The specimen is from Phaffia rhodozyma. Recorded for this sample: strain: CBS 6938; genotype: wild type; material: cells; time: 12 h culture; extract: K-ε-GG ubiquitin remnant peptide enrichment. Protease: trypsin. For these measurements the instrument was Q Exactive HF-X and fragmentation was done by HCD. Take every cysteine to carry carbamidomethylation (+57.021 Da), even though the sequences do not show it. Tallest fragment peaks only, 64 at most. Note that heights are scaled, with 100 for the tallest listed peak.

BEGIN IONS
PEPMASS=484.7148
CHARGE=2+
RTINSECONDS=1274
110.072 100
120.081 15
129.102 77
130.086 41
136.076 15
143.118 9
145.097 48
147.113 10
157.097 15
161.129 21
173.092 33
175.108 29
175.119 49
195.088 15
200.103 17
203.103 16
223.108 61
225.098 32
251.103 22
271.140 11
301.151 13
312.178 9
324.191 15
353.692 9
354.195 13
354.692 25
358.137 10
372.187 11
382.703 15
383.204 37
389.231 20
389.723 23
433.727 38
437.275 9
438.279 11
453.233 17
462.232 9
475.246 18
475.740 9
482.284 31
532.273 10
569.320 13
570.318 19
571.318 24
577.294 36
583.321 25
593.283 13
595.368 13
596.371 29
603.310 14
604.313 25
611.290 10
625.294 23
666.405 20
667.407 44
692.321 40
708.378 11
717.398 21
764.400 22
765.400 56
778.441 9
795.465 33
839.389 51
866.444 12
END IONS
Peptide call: unidentified
Neutral mass: 967.415 Da